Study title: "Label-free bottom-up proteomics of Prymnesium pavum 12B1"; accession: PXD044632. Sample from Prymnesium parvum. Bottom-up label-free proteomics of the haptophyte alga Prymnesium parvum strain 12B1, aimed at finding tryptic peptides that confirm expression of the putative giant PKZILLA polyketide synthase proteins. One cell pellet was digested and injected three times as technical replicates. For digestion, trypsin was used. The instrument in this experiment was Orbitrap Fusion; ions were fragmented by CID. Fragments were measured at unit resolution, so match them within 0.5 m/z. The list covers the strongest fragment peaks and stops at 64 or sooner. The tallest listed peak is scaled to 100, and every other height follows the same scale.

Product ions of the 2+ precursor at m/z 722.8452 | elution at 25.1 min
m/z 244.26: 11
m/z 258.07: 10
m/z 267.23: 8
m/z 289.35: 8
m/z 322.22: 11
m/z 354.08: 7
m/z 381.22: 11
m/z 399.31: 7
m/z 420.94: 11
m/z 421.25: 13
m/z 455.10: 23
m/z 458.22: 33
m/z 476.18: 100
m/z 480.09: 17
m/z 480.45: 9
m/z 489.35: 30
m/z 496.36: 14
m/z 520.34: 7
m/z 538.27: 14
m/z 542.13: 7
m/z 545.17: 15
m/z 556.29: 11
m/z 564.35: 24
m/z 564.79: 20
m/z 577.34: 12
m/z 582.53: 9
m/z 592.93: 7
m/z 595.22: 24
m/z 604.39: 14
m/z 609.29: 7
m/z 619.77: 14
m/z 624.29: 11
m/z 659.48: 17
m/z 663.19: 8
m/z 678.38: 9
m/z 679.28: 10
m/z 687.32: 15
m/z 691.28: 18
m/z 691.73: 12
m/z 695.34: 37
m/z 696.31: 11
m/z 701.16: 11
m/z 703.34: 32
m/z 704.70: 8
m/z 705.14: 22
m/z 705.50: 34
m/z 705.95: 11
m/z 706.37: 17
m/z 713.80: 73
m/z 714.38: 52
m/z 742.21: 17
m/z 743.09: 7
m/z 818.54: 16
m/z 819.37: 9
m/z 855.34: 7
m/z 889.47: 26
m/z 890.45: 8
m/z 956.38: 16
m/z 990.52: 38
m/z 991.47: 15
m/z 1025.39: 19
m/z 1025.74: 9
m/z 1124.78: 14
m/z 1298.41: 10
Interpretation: TSEHTADVDTLQK (0.99)
Modified residues: none | Chemical formula: C59H97N17O25 | Monoisotopic mass: 1443.6842 Da | Precursor mass error: -5.7 ppm | Matched intensity: 34% | Cleavages seen: 7 of 12 | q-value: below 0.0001 | From protein: PNO1 second type I KH domain-containing protein (AB1Y20_014083, A0AB34IFZ1) | Protein's organism: Prymnesium parvum
Explained peaks:
mz,ion
455.10,b4
489.35,y4
520.34,b10-H2O^2+
538.27,b5-H2O
556.29,b5
564.35,y10^2+
604.39,y5
609.29,b6-H2O
703.34,y6
713.80,prec-H2O^2+
742.21,b7
743.09,b7 isotope
818.54,y7
819.37,y7 isotope
889.47,y8
890.45,y8 isotope
956.38,b9
990.52,y9
991.47,y9 isotope